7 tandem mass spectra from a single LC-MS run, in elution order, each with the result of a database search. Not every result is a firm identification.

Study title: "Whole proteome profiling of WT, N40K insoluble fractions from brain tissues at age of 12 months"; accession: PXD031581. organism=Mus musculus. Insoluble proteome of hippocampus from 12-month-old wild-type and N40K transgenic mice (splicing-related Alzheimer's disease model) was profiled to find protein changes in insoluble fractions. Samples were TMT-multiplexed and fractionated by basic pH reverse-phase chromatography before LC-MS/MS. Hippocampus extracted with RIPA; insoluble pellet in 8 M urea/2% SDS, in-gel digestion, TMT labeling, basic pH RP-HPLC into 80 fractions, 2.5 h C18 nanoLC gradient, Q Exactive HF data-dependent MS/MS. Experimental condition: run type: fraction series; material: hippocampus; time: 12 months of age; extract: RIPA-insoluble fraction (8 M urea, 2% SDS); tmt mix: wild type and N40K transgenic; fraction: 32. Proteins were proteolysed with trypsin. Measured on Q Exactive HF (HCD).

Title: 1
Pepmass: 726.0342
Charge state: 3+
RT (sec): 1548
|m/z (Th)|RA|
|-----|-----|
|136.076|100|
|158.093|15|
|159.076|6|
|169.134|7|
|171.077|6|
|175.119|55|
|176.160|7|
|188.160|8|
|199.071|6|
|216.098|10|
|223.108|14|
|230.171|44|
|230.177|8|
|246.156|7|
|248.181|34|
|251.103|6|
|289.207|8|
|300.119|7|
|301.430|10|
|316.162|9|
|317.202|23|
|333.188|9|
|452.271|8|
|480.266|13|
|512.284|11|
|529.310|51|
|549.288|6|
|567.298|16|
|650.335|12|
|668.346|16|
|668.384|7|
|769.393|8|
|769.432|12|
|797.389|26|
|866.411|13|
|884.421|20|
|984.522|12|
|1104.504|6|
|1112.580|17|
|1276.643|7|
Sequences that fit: unidentified
Measured neutral mass: 2175.081 Da

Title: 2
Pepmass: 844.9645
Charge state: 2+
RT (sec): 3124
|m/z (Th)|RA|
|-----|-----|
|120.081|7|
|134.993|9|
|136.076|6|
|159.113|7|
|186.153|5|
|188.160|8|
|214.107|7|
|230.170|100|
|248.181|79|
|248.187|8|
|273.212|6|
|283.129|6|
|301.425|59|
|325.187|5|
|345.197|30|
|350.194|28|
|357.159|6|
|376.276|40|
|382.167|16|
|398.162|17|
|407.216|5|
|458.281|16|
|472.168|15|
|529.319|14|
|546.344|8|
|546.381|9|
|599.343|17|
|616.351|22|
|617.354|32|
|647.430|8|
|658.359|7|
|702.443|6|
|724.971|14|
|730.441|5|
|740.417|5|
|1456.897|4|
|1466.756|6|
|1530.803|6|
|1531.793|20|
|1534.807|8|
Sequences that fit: none found
Measured neutral mass: 1687.914 Da

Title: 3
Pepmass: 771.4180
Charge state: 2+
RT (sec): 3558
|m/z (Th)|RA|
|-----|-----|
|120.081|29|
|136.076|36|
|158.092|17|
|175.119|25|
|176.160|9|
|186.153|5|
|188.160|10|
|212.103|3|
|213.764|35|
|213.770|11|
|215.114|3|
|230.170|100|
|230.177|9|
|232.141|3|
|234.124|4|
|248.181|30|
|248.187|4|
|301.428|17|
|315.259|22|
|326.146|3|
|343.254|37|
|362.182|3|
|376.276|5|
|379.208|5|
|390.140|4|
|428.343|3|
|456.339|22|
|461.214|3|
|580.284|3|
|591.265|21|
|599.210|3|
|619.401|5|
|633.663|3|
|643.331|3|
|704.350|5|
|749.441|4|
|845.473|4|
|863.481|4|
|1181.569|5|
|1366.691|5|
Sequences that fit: none found
Measured neutral mass: 1540.821 Da

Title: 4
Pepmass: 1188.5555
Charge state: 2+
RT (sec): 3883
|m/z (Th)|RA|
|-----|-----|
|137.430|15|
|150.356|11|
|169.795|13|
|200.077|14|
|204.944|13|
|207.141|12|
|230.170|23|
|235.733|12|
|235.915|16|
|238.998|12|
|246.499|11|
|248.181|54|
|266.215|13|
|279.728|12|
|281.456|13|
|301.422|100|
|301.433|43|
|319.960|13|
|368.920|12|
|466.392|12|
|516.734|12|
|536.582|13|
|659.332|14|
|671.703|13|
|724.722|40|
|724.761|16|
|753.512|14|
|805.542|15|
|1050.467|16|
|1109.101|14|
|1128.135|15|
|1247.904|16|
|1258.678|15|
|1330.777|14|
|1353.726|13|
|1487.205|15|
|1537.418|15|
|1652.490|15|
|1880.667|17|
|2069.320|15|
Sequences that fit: no confident match
Measured neutral mass: 2375.096 Da

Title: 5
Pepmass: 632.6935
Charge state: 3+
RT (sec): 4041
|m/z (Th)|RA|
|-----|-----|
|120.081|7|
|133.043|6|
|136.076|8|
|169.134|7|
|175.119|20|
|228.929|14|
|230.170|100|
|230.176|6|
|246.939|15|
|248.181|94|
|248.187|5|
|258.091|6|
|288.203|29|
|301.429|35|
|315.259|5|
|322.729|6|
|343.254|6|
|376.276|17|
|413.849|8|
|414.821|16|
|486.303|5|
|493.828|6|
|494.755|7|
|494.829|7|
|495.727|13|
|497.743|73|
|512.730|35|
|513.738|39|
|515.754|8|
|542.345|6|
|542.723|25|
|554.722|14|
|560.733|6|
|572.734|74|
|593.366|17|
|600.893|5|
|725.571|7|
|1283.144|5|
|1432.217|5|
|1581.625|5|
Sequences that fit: not identified
Measured neutral mass: 1895.059 Da

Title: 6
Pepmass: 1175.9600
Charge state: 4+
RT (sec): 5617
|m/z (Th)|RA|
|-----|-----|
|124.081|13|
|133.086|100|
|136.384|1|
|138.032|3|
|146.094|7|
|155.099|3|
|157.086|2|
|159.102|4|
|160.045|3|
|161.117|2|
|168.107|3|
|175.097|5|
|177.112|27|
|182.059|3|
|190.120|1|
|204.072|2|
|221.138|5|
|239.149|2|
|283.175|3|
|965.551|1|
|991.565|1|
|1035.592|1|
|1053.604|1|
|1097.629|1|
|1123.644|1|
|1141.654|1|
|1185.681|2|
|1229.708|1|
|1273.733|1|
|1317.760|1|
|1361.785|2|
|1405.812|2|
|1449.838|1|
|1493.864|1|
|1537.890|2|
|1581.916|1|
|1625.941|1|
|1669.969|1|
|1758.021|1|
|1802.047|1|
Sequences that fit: unassigned
Measured neutral mass: 4699.811 Da

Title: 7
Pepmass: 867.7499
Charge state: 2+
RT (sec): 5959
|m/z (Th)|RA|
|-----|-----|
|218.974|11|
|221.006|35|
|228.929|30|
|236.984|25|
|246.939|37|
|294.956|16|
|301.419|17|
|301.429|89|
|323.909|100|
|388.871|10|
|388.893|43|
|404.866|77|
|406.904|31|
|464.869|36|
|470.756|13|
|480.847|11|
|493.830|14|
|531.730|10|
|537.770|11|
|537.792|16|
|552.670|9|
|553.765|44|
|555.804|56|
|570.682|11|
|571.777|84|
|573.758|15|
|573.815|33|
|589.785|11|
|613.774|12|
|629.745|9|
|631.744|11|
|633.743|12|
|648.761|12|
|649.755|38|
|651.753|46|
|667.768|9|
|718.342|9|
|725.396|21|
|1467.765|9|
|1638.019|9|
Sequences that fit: no confident match
Measured neutral mass: 1733.485 Da